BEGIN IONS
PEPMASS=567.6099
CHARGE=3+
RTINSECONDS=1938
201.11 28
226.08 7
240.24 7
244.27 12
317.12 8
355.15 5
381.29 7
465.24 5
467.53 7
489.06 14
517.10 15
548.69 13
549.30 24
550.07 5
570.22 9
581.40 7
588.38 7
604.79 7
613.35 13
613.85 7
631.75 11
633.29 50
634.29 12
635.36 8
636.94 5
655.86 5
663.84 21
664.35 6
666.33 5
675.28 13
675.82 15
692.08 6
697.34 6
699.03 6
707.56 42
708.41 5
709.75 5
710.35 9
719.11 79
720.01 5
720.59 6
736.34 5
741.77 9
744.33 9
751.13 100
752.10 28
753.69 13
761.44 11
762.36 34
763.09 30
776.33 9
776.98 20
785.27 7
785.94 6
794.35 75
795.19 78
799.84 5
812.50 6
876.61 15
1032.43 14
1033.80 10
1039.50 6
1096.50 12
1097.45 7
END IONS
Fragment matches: y5 633.29, y5^2+ 317.12, y6 +K 761.44, y6^2+ 381.29, y7 +D 876.61, y8 +Y 1039.50, y9 +G 1096.50, y9^2+ 548.69, y10^2+ +E 613.35, y11^2+ +T 663.84, y12^2+ +S 707.56, y13^2+ +S 751.13, y14^2+ +S 794.35, b2 +LS 201.11, y6-NH3 744.33, y13-H2O^2+ 741.77, y5 iso1 634.29, y9 iso1 1097.45
Proposed sequence: LSSSTEGYDKPTLM[Oxidation]R (confidence 99%)
Formula: C71H117N19O27S
Calculated monoisotopic mass: 1699.8087 Da
Bonds covered: 10 of 14
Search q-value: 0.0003
Residues the ladder does not order: P11-R15

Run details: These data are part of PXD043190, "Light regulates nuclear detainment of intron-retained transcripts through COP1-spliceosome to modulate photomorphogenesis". The biological material was derived from Arabidopsis thaliana. Experimental condition: genotype: DCS5 overexpression (YFP tag); treatment: immunoprecipitation bait DCS5 (YFP tag). Proteins were cut into peptides with trypsin. For these measurements the instrument was Orbitrap Fusion and fragmentation was done by HCD. MS2 resolution: low (0.5 m/z tolerance).